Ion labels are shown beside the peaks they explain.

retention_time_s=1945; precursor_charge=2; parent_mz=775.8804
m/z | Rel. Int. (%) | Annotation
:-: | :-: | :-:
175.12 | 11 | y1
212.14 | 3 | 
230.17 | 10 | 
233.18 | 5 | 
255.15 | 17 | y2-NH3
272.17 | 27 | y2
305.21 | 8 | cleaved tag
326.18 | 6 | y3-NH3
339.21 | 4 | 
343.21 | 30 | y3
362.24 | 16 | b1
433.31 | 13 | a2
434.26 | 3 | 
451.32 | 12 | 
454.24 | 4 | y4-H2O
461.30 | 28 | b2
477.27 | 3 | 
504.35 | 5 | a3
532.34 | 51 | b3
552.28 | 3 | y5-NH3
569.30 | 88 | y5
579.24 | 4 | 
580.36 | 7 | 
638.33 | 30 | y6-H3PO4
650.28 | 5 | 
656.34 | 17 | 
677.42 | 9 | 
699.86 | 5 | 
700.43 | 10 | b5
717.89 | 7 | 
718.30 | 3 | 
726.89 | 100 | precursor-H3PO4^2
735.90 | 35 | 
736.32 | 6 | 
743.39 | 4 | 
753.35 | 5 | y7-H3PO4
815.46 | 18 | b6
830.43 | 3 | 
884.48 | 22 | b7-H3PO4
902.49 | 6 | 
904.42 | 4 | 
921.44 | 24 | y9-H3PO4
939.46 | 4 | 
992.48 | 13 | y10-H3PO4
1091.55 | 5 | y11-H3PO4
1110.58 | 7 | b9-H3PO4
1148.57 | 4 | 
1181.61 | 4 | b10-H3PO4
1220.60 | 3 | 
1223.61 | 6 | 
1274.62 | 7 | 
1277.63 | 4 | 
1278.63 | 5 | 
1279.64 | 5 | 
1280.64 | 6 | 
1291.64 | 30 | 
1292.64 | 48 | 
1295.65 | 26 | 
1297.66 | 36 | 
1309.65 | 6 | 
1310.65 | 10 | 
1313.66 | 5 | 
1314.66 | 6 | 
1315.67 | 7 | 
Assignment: (+304.21)-GVAPADS(+79.97)PEAPR (prob. 99%)
Modified residues: a TMTpro tag on the N-terminus and phosphorylation on S7
Intensity explained: 59%
Cleavages seen: 9 of 11
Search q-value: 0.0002
Protein: Ankyrin repeat and IBR domain-containing protein 1 (ANKIB1, Q9P2G1)
Observed mass: 1549.746 Da
Stretches of unproven order: P4-A5, P8-E9

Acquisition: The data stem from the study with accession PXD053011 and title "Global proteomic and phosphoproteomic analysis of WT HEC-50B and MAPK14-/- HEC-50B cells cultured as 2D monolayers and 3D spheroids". Sample: Homo sapiens. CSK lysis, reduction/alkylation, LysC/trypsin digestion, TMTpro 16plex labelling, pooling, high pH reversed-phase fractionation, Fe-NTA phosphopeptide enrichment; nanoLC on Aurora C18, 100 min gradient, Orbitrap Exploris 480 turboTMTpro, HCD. Sample details: strain: HEC-50B; material: cells; time: 12 days culture; extract: phosphopeptides (Fe-NTA enrichment); mixed conditions: wild type and MAPK14 knockout, 2D monolayer and 3D spheroid; fraction: 4. Cleavage enzyme: trypsin. How were the spectra acquired? On Orbitrap Exploris 480, using HCD.